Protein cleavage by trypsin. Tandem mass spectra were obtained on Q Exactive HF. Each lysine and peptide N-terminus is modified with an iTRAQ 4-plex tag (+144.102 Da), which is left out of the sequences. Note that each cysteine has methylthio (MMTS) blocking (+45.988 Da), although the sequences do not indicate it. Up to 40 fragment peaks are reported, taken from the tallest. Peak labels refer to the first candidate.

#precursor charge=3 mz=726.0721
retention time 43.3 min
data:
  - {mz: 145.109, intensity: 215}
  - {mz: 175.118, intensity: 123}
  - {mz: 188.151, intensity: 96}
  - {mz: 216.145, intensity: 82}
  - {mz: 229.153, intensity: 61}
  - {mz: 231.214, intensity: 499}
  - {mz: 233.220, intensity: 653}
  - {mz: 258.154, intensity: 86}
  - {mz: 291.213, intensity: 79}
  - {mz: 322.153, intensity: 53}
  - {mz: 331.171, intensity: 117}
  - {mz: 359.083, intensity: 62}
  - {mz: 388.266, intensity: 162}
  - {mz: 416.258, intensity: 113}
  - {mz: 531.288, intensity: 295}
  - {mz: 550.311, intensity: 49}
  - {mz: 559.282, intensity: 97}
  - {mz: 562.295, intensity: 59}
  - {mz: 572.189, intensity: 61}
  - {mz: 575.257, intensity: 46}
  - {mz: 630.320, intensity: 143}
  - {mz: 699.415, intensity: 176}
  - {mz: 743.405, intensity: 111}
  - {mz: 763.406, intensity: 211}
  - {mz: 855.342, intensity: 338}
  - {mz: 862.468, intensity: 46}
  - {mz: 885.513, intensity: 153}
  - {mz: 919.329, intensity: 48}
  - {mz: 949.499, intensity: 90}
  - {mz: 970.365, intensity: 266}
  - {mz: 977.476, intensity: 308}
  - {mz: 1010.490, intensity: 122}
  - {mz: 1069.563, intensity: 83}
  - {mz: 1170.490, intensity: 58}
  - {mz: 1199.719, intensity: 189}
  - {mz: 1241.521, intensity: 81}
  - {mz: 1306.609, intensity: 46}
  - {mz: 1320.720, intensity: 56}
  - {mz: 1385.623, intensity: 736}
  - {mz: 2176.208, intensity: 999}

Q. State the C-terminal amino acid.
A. Residue: lysine (K).

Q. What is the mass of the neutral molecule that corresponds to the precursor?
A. 2175.194 Da = 3 × (m/z − 1.00728).

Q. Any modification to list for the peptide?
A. No reportable modification.

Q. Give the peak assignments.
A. 145.11: cleaved tag, 188.15: a1, 216.15: b1, 291.21: y1, 331.17: b2, 416.26: a3, 531.29: a4, 550.31: y3, 559.28: b4, 630.32: b5, 743.41: b6, 977.48: y8, 1199.72: b9, 1320.72: y10

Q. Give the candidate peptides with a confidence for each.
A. ADIDALLAKPGTGDQMK - firm, 99%

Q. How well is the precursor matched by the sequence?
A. The theoretical value, m/z 726.0718, yields a relative error of +0.5 ppm.